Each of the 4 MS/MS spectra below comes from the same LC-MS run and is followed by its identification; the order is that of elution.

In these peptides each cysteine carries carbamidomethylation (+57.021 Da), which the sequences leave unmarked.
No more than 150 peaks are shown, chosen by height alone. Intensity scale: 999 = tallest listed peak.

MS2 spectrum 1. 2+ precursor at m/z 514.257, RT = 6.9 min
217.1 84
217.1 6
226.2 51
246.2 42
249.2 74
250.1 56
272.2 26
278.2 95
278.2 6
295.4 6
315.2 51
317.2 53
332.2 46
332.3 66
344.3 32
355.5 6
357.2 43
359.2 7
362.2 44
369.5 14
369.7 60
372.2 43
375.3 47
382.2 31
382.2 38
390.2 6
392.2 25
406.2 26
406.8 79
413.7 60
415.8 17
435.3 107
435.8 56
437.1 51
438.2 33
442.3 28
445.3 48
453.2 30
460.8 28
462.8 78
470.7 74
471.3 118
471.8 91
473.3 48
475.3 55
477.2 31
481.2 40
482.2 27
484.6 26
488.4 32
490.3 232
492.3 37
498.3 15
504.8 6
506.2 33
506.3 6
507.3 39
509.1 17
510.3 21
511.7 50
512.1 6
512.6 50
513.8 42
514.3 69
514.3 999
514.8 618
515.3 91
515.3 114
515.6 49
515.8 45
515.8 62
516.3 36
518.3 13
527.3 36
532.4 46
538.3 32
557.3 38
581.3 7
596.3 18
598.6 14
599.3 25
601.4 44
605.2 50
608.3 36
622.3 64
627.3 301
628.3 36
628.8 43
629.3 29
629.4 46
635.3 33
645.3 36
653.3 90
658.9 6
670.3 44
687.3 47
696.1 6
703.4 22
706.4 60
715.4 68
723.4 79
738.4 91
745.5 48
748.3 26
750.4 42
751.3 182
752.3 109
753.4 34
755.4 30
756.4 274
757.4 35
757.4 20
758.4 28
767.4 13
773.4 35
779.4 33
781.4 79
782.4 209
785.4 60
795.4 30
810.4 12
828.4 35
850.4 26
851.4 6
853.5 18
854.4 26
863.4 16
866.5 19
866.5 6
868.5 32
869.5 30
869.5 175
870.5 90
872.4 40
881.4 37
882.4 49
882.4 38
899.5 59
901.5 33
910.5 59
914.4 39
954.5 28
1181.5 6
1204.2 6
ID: SALEHN[Deamidated]EVK (secure)
Fragment assignments: {"246.2": "y2", "272.2": "b3", "357.2": "y3-H2O", "375.3": "y3", "435.3": "y7^2", "473.3": "y4-NH3", "490.3": "y4", "510.3": "a5", "538.3": "b5", "627.3": "y5", "628.3": "y5 iso1", "635.3": "b6-H2O", "653.3": "b6", "756.4": "y6", "757.4": "y6 iso1", "782.4": "b7", "853.5": "a8", "863.4": "b8-H2O", "869.5": "y7", "870.5": "y7 iso1", "881.4": "b8"}

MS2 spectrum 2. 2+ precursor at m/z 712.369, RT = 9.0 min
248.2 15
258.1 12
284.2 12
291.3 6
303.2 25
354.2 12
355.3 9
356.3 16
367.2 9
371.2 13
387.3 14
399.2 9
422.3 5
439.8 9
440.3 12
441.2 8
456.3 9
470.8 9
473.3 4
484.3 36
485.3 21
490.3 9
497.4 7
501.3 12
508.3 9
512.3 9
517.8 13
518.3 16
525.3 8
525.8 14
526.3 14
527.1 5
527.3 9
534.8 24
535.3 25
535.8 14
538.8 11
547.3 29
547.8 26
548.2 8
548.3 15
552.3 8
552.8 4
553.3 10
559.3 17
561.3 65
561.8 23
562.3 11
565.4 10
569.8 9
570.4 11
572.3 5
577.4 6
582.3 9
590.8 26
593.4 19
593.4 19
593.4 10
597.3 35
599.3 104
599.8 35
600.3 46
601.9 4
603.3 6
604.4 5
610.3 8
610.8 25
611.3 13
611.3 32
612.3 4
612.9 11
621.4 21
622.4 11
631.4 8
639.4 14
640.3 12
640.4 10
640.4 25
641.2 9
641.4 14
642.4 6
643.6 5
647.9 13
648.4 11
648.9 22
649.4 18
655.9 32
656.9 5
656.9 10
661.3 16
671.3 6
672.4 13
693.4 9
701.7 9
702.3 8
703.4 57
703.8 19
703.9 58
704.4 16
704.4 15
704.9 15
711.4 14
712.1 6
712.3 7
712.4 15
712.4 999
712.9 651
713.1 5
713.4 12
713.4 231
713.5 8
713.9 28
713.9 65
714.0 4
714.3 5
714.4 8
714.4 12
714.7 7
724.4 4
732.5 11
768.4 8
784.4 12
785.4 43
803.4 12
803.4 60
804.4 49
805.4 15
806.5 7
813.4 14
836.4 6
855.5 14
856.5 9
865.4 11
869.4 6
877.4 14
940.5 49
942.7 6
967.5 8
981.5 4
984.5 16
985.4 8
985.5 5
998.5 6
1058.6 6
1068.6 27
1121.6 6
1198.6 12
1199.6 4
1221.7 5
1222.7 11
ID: LLEQHYAEHVGK (secure)
Fragment assignments: {"303.2": "y3", "356.3": "b3", "422.3": "y4-H2O", "440.3": "y4", "456.3": "a4", "470.8": "y8^2", "484.3": "b4", "534.8": "y9^2", "561.3": "b9^2", "593.4": "a5", "599.3": "y10^2", "603.3": "b5-H2O", "621.4": "b5", "640.4": "y6", "641.2": "y6 iso1", "655.9": "y11^2", "703.4": "prec-H2O^2", "784.4": "b6", "803.4": "y7", "855.5": "b7", "856.5": "b7 iso1", "940.5": "y8", "967.5": "b8-NH3", "984.5": "b8", "985.4": "b8 iso1", "1068.6": "y9", "1121.6": "b9"}

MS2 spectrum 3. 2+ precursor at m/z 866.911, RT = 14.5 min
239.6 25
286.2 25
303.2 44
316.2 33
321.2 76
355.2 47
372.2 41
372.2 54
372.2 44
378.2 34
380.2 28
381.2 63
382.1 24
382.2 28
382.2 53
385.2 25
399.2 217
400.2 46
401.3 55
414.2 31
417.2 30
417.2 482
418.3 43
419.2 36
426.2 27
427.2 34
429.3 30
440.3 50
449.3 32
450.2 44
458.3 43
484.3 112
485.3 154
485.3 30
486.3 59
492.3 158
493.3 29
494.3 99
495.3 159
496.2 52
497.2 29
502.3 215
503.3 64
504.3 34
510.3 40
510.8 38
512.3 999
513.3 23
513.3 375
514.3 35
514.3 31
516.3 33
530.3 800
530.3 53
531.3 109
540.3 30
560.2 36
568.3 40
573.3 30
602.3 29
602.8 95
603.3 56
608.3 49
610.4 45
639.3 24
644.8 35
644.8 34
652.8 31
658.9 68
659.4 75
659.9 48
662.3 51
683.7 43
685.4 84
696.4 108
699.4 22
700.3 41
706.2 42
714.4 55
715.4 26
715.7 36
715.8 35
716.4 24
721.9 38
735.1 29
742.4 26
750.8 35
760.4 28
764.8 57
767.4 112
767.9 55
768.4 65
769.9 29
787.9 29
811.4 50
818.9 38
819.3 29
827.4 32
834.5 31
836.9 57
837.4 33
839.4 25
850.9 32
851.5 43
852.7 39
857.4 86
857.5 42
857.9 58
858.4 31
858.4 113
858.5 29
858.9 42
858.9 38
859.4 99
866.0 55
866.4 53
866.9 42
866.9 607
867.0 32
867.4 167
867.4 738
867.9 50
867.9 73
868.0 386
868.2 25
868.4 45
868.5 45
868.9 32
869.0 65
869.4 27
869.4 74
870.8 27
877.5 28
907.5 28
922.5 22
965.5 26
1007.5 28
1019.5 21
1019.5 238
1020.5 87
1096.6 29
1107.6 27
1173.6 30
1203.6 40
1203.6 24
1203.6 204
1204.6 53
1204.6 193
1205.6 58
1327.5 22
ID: NSNTLPSPPGFEGNSSK (secure)
Fragment assignments: {"303.2": "y3-H2O", "316.2": "b3", "321.2": "y3", "399.2": "b4-H2O", "417.2": "b4", "492.3": "y5", "493.3": "y5 iso1", "502.3": "a5", "512.3": "b5-H2O", "530.3": "b5", "603.3": "y6-H2O", "610.4": "b6-NH3", "696.4": "b7-H2O", "714.4": "b7", "715.4": "b7 iso1", "768.4": "y7", "811.4": "b8", "922.5": "y9", "965.5": "b10", "1019.5": "y10", "1020.5": "y10 iso1", "1203.6": "y12", "1204.6": "y12 iso1"}

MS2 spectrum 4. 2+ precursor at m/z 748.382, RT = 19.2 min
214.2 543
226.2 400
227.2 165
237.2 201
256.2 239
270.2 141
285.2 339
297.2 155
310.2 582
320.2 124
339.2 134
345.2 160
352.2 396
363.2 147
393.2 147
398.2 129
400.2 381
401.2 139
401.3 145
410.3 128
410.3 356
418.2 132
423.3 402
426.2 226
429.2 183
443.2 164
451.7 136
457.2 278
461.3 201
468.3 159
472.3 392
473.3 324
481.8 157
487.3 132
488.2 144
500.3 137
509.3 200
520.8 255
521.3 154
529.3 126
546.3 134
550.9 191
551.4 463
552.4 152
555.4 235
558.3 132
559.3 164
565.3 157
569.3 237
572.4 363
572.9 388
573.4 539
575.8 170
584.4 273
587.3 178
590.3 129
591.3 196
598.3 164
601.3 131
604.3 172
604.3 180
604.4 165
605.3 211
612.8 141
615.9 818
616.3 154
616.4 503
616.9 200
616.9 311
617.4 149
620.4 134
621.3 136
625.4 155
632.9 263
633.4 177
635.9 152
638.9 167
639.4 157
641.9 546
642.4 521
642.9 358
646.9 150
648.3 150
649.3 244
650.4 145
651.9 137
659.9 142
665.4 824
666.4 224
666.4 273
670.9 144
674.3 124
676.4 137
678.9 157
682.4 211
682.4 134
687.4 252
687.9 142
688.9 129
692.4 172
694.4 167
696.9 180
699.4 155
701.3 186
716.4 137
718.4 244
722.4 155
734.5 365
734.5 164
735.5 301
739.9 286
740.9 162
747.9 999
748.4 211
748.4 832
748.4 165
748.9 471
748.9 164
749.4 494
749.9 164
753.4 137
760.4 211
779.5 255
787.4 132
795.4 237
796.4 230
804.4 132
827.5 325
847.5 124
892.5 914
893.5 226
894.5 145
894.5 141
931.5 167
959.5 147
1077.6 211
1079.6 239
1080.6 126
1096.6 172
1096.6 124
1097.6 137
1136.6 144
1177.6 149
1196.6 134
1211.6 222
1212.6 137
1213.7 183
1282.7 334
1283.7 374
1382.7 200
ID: NVADGFNLNQLYK (secure)
Fragment assignments: {"214.2": "b2", "285.2": "b3", "310.2": "y2", "400.2": "b4", "401.2": "b4 iso1", "423.3": "y3", "429.2": "a5", "457.2": "b5", "551.4": "y4", "552.4": "y4 iso1", "587.3": "b6-NH3", "604.3": "b6", "641.9": "y11^2", "648.3": "y5-NH3", "665.4": "y5", "666.4": "y5 iso1", "701.3": "b7-NH3", "718.4": "b7", "892.5": "y7", "893.5": "y7 iso1", "1079.6": "y9-NH3", "1080.6": "y9-NH3 iso1", "1096.6": "y9", "1211.6": "y10", "1212.6": "y10 iso1", "1282.7": "y11"}

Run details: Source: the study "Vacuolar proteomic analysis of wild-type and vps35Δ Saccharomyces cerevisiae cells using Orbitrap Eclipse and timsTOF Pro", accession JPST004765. Origin (species): Saccharomyces cerevisiae. Label-free proteomics of vacuoles isolated from wild-type and vps35Δ (retromer-deficient) Saccharomyces cerevisiae BY4741 cells harvested at stationary phase. The aim is to identify retromer cargoes that accumulate on vacuoles when retromer fails and that promote vacuolar membrane curvature linked to lipid droplet degradation. Experimental condition: strain: BY4741; material: isolated vacuoles; genotype: vps35 deletion; time: stationary phase. Proteins were cut into peptides with trypsin. Fragment masses are of low resolution, good to about 0.5 m/z.